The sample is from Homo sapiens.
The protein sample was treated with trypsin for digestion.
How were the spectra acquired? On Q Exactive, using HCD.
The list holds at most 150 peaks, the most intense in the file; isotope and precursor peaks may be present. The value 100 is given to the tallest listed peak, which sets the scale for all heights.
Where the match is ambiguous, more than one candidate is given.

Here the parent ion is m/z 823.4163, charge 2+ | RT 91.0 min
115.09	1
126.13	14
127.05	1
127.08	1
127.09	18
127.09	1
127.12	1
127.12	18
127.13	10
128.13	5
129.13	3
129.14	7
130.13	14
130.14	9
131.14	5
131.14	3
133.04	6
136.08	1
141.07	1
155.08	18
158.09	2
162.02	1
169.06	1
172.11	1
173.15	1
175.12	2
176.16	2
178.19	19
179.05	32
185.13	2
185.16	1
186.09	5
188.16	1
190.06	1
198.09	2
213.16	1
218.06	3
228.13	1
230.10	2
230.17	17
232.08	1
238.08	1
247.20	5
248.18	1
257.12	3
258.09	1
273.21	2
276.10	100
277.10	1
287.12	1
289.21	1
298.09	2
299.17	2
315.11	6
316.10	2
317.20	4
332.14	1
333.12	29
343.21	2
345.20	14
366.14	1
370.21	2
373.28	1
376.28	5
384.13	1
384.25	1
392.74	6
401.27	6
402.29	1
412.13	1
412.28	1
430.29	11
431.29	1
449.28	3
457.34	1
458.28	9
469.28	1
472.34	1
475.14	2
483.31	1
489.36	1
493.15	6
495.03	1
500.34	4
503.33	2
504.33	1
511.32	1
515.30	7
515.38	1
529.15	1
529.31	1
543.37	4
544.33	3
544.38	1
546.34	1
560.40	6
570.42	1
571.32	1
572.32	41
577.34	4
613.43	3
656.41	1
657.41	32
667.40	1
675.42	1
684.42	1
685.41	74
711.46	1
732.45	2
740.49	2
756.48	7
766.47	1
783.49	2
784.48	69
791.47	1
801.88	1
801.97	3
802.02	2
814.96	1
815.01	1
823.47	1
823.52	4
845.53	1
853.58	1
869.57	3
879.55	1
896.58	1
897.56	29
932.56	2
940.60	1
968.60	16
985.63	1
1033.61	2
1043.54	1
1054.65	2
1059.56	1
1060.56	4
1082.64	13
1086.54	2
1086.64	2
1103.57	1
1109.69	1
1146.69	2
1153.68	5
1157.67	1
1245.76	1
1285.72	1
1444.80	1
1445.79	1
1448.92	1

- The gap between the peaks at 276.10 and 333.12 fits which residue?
  That is a gap of 57.02, so it matches glycine (G) (residue mass 57.02).

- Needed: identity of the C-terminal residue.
  Cysteine, symbol C.

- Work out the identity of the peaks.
  y(1) = 179.05, y(2) = 276.10, y(3) = 333.12, y(4) = 493.15, b(1) = 345.20, b(2) = 458.28, b(3) = 515.30, b(4) = 572.32, b(5) = 685.41, b(6) = 784.48, b(7) = 897.56, b(8) = 968.60, b(9) = 1082.64, b(10) = 1153.68, y(2)-18 = 258.09, y(3)-18 = 315.11, y(4)-18 = 475.14, b(5)-18 = 667.40, b(6)-18 = 766.47, b(7)-18 = 879.55, a(1) = 317.20, a(2) = 430.29, a(4) = 544.33, a(5) = 657.41, a(6) = 756.48, a(7) = 869.57, a(8) = 940.60, a(9) = 1054.65, internal GP-28 = 127.09, internal GP = 155.08, internal AN-28 = 158.09, internal LA = 185.13, internal IV-28 = 185.16, internal AN = 186.09, internal C[Carbamidomethyl]G-28 = 190.06, internal IV = 213.16, internal C[Carbamidomethyl]G = 218.06, internal LGG = 228.13, internal AC[Carbamidomethyl] = 232.08, internal ANA = 257.12, internal LAN = 299.17, internal LANA = 370.21, imm C(cam) = 133.04, tag ion = 230.17, reporter ion = 126.13, reporter ion = 127.12, reporter ion = 127.12, reporter ion = 127.13, reporter ion = 128.13, reporter ion = 129.13, reporter ion = 129.14, reporter ion = 130.13, reporter ion = 130.14, reporter ion = 131.14, reporter ion = 131.14, y(2) 13C = 277.10, a(2) 13C = 431.29

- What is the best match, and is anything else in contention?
  [TMT6plex]-DLGGIVLANAC[Carbamidomethyl]GPC[Carbamidomethyl]
How sure: high, 99%

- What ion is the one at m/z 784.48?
  The peak at m/z 784.48 is b(6): the first 6 residues (DLGGIV), charge 1+.

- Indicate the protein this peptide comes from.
  Aconitate hydratase, mitochondrial (ACO2, Q99798), residues 438 to 451.

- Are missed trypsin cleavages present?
  No site was missed.